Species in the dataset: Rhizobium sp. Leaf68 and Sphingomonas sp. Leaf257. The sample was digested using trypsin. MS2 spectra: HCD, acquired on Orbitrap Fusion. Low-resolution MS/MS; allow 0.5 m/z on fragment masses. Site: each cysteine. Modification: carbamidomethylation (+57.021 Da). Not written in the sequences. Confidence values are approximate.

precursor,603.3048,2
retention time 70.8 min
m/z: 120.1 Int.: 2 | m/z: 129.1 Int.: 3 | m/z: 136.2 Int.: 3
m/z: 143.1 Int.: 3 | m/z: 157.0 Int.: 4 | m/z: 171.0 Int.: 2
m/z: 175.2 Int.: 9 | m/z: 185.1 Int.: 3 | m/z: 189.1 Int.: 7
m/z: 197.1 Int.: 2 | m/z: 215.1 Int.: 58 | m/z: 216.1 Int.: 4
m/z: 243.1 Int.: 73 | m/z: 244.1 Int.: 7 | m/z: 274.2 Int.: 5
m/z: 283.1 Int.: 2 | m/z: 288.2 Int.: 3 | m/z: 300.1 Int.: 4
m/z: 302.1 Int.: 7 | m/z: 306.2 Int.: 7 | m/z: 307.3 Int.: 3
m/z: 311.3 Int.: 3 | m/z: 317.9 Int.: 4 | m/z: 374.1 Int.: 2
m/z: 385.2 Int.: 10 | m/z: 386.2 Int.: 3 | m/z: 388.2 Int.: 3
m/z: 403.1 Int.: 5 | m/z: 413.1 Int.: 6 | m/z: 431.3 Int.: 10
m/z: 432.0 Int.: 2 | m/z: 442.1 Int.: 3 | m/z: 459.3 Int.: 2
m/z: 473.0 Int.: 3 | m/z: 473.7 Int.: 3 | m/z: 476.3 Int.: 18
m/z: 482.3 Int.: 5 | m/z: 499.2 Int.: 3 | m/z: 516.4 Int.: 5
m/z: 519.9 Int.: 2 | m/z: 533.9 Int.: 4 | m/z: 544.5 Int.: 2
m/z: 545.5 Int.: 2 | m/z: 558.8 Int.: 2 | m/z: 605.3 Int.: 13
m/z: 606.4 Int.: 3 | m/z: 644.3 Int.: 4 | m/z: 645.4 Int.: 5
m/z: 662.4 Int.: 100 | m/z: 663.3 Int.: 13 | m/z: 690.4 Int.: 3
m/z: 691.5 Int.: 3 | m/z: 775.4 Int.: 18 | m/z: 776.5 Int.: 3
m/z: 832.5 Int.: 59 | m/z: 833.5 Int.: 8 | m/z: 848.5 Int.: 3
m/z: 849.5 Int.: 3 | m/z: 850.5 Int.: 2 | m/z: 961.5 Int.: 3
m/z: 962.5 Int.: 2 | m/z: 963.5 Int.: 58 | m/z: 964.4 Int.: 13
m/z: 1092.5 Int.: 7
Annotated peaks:
175.2: y1
288.2: y2
476.3: y4
605.3: y5
662.4: y6
775.4: y7
832.5: y8
963.5: y9
482.3: y9++
1092.5: y10
243.1: b2
374.1: b3
431.3: b4
459.3: y4-NH3
644.3: y6-H2O
645.4: y6-NH3
413.1: b4-H2O
215.1: a2
606.4: y5 iso1
663.3: y6 iso1
776.5: y7 iso1
833.5: y8 iso1
964.4: y9 iso1
Best hit: IEMGIGEGMLR
Conf.: secure, 99%
Calculated monoisotopic mass: 1204.5944 Da
Error: +0.5 ppm
Matched intensity: 77%
Bond coverage: 9 of 10
Stretches of unproven order: G8-M9